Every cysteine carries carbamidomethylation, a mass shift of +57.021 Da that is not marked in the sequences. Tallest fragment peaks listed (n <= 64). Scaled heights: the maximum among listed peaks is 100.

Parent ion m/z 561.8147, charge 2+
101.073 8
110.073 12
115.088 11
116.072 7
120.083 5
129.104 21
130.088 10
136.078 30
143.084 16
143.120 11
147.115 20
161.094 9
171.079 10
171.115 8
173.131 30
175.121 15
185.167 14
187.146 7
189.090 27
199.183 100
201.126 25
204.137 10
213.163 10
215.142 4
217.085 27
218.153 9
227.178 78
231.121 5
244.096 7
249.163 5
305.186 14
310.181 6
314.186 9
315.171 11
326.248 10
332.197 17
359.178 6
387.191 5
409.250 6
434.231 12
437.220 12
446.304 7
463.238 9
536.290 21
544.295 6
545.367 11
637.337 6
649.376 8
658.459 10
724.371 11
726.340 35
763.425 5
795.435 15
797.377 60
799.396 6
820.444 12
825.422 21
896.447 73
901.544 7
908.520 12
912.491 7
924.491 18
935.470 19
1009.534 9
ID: LLVAYEESAK (secure)
Mods: none; Formula: C51H83N11O17; Calculated mass: 1121.5968 Da; Explained intensity: 58%; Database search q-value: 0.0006; Species: Carnobacterium maltaromaticum; Measured neutral mass: 1121.615 Da; Order not fixed by the main ion series: Y5-E6
Fragment assignments: 199.183 -> a_2, 227.178 -> b_2, 896.447 -> y_8, 797.377 -> y_7, 726.340 -> y_6, 136.078 -> immonium Y, 217.085 -> internal-ES, 189.090 -> internal-ES-CO, 201.126 -> y_2-NH3, 129.104 -> y_1-H2O, 147.115 -> y_1, 305.186 -> y_3, 185.167 -> internal-LV-CO, 434.231 -> y_4, 143.120 -> internal-VA-CO, 130.088 -> y_1-NH3, 326.248 -> b_3, 213.163 -> internal-LV, 218.153 -> y_2, 1009.534 -> y_9, 171.115 -> internal-VA

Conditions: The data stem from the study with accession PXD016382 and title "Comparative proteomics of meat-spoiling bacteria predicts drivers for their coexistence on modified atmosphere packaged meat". The digest was prepared with trypsin. Which instrument and fragmentation? Q Exactive HF-X and HCD.